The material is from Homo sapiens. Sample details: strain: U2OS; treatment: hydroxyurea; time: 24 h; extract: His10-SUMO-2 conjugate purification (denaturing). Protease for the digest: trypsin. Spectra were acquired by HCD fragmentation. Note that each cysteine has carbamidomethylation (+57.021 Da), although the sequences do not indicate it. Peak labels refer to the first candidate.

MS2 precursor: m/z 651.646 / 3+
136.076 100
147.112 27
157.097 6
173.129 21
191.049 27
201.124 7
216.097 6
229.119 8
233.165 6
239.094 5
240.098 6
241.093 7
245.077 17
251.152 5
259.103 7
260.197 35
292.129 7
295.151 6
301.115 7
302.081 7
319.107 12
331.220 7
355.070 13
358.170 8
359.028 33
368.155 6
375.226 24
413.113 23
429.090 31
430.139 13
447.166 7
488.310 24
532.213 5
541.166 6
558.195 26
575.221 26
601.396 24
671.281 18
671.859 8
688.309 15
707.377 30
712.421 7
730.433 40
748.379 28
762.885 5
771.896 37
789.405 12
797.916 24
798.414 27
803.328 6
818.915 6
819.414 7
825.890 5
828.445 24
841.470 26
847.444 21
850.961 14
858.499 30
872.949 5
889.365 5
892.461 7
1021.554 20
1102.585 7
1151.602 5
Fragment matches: {"136.076": "Imm-Y", "147.112": "y1", "191.049": "b1", "201.124": "int. LD-CO", "229.119": "int. LD", "245.077": "int. DE", "260.197": "y2", "292.129": "int. YQ", "302.081": "b2-NH3", "319.107": "b2", "375.226": "y3", "430.139": "b3-NH3", "447.166": "b3", "488.310": "y4", "558.195": "b4-NH3", "575.221": "b4", "601.396": "y5", "671.281": "b5-NH3", "688.309": "b5", "712.421": "y6-H2O", "730.433": "y6", "803.328": "b6", "841.470": "y7-NH3", "858.499": "y7", "872.949": "y14-H2O++", "1021.554": "y8"}
Rank 1: [+43.0058]-M[+15.9949]QQQLDEYQELLDIK (99%)
Formula: C83H133N21O31S
Theoretical neutral mass: 1951.9197 Da
Intensity explained: 53%
Protein: Prelamin-A/C (LMNA, P02545)
Protein positions: 352-366
Taxon: Homo sapiens
Residues whose order the peaks leave open: none